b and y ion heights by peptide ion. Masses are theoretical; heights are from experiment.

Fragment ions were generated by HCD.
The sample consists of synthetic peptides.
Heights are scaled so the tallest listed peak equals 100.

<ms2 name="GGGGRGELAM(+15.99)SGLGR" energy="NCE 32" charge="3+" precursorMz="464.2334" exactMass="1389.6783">
<mass_to_charge>115.050 173.116 175.119 229.093 232.140 286.133 318.660 342.675 345.224 354.179 378.193 385.194 402.246 451.711 489.278 571.258 610.314 636.313 638.825 667.336 684.342 707.350 755.379 820.435 902.415</mass_to_charge>
<relInt>4 1 7 1 15 1 5 5 12 1 5 1 41 1 100 54 2 26 7 1 45 6 55 1 1</relInt>
<label>"b2" "y3 2+" "y1" "b4" "y2" "b7 2+" "y6 2+" "b8 2+" "y3" "y7 2+" "b9 2+" "b5" "y4" "b10 2+" "y5" "b7" "y12 2+" "y6" "y13 2+" "y14 2+" "b8" "y7" "b9" "y8" "b10"</label>
</ms2>

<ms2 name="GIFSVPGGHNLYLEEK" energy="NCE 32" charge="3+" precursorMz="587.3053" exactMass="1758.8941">
<mass_to_charge>147.113 171.113 276.155 318.181 405.198 426.722 504.282 518.282 523.269 551.780 580.291 628.817 678.351 678.359 681.345 721.867 794.429 795.402 852.436 908.472 1045.531 1102.553 1159.574 1256.627 1355.695 1355.711</mass_to_charge>
<relInt>5 12 9 3 4 1 1 4 3 3 7 100 6 6 4 1 2 3 3 4 1 1 3 10 1 1</relInt>
<label>"y1" "b2" "y2" "b3" "y3" "b9 2+" "b5" "y4" "y8 2+" "y9 2+" "y10 2+" "y11 2+" "y12 2+" "b13 2+" "y5" "y13 2+" "y6" "y14 2+" "b9" "y7" "y8" "y9" "y10" "y11" "y12" "b13"</label>
</ms2>

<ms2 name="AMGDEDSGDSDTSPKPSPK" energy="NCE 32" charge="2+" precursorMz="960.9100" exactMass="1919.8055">
<mass_to_charge>203.085 244.166 260.106 331.198 375.133 428.250 504.176 556.345 608.296 619.203 651.812 653.398 706.235 709.326 740.430 773.847 831.360 841.478 859.871 878.283 925.391 956.505 1043.537 1080.342 1158.564 1215.585 1268.422 1302.617 1417.644 1493.570 1546.687 1718.735</mass_to_charge>
<relInt>39 74 15 25 22 100 24 17 7 31 24 81 9 21 41 34 11 64 79 18 32 25 82 15 27 85 6 82 73 9 23 23</relInt>
<label>"b2" "y2" "b3" "y3" "b4" "y4" "b5" "y5" "y12 2+" "b6" "y13 2+" "y6" "b7" "y14 2+" "y7" "y15 2+" "y16 2+" "y8" "y17 2+" "b9" "y18 2+" "y9" "y10" "b11" "y11" "y12" "b13" "y13" "y14" "b15" "y15" "y17"</label>
</ms2>

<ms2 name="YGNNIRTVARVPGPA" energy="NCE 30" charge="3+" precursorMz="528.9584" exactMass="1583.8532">
<mass_to_charge>187.108 221.092 244.129 335.135 341.182 359.685 449.178 512.307 568.849 573.312 622.847 625.870 667.389 682.891 699.884 711.402 867.505</mass_to_charge>
<relInt>22 6 1 1 3 1 1 5 6 3 2 10 7 35 24 100 1</relInt>
<label>"y2" "b2" "y3" "b3" "y4" "b6 2+" "b4" "y10 2+" "y11 2+" "b10 2+" "b11 2+" "y12 2+" "y7" "y13 2+" "b13 2+" "y14 2+" "y9"</label>
</ms2>

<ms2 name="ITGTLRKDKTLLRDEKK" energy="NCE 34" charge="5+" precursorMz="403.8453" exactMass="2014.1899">
<mass_to_charge>147.113 215.139 275.208 394.735 404.250 415.910 443.261 451.277 501.801 507.309 510.642 519.277 537.990 548.337 557.833 565.848 581.004 582.019 601.027 614.375 623.362 670.917 675.378 687.409 788.462 806.481 901.547 1002.594</mass_to_charge>
<relInt>100 17 38 7 26 2 3 38 29 11 5 4 3 26 6 19 5 34 88 22 6 14 5 3 12 2 10 9</relInt>
<label>"y1" "b2" "y2" "y6 2+" "y3" "y10 3+" "b8 2+" "y7 2+" "y8 2+" "b9 2+" "y12 3+" "y4" "b14 3+" "y13 3+" "b10 2+" "y9 2+" "b15 3+" "y14 3+" "y15 3+" "b11 2+" "y10 2+" "b12 2+" "y5" "y11 2+" "y6" "b14 2+" "y7" "y8"</label>
</ms2>

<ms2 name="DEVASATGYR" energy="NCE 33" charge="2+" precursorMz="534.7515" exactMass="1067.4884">
<mass_to_charge>175.119 245.077 327.664 338.182 344.145 363.182 395.204 412.717 415.182 496.251 502.214 567.289 573.251 654.321 725.358 824.426</mass_to_charge>
<relInt>5 100 1 1 19 1 5 1 2 8 1 9 1 29 43 13</relInt>
<label>"y1" "b2" "y6 2+" "y2" "b3" "y7 2+" "y3" "y8 2+" "b4" "y4" "b5" "y5" "b6" "y6" "y7" "y8"</label>
</ms2>